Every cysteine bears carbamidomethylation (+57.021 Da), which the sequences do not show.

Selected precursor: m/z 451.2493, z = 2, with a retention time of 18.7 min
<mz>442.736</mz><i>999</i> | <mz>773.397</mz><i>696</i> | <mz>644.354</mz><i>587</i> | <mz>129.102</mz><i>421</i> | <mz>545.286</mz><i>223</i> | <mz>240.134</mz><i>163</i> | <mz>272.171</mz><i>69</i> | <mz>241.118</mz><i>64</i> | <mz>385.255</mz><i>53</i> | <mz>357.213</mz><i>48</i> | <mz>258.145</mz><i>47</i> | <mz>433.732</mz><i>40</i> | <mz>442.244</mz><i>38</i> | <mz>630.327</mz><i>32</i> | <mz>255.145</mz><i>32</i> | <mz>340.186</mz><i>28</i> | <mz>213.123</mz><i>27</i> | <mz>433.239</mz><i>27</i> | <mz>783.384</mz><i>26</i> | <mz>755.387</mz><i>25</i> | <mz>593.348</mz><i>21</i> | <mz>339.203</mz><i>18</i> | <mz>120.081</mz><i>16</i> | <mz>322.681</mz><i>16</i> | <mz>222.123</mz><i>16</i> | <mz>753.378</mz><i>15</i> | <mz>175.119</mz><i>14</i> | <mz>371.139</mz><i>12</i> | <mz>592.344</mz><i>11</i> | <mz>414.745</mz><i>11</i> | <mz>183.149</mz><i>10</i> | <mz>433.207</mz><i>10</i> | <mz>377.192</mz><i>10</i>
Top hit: KEVCLPR (99%)
Mods: only the fixed ones | Elemental formula: C38H68N12O11S | Bond coverage: 6 of 6 | Neutral mass: 900.484 Da | Order not shown by the fragments: none
Annotation: 175.119 = y(1), 240.134 = b(2)-H2O, 241.118 = b(2)-NH3, 255.145 = y(2)-NH3, 258.145 = b(2), 272.171 = y(2), 322.681 = y(5)++, 339.203 = b(3)-H2O, 340.186 = b(3)-NH3, 357.213 = b(3), 385.255 = y(3), 442.244 = parent-H2O++, 442.736 = parent-NH3++, 545.286 = y(4), 630.327 = b(5), 644.354 = y(5), 755.387 = y(6)-H2O, 773.397 = y(6)

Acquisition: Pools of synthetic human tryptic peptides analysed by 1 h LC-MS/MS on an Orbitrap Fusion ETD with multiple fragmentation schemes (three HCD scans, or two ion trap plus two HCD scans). The sample: run type: standard. Ion dissociation was performed by HCD. Source: synthetic peptides.